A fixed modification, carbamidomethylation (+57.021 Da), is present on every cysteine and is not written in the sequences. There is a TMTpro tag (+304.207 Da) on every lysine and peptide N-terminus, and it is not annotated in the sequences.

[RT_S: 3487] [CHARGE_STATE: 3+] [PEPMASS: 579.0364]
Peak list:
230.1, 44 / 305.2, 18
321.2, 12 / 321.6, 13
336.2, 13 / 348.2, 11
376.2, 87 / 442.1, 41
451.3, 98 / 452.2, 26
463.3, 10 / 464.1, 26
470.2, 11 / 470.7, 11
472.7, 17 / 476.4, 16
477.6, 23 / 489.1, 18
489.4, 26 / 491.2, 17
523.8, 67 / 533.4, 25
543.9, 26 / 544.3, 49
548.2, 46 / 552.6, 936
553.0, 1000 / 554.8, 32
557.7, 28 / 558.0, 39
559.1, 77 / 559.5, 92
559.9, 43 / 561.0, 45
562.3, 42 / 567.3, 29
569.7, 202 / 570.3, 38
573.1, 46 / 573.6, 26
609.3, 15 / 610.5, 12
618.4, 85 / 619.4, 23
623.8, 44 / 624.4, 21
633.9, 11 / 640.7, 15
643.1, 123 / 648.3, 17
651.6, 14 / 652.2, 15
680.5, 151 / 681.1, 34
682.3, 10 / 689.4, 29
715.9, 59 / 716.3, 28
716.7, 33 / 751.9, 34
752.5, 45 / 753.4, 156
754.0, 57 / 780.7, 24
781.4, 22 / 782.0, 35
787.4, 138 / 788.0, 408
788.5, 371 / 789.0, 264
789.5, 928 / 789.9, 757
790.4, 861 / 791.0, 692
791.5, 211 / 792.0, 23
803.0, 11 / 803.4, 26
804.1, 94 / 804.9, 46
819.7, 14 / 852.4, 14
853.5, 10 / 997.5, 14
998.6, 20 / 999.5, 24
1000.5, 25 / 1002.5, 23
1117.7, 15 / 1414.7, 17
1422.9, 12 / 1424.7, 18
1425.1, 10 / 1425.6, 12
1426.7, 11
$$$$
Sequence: ALEAYKK, 90%
Precursor mass error: +0.7 ppm; Matched intensity: 8%; Backbone bonds with an ion: 5 of 6; Measured neutral mass: 1734.087 Da; Order not fixed by the main ion series: Y5-K6
Ion assignments: 680.5 [y6++] | 643.1 [b6++] | 451.3 [y1] | 559.5 [y4++] | 376.2 [b1] | 618.4 [b3] | 623.8 [y5++] | 689.4 [b4] | 489.4 [b2] | 452.2 [y1 M+1] | 619.4 [b3 M+1]

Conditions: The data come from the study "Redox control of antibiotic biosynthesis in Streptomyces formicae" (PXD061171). Species of origin: Streptomyces formicae. Sample conditions: material: whole-cell biomass; medium: SFM agar; time: 5 days growth. Protease for the digest: trypsin. MS/MS on Orbitrap Eclipse, fragmentation by CID. Fragment masses are of low resolution, good to about 0.5 m/z.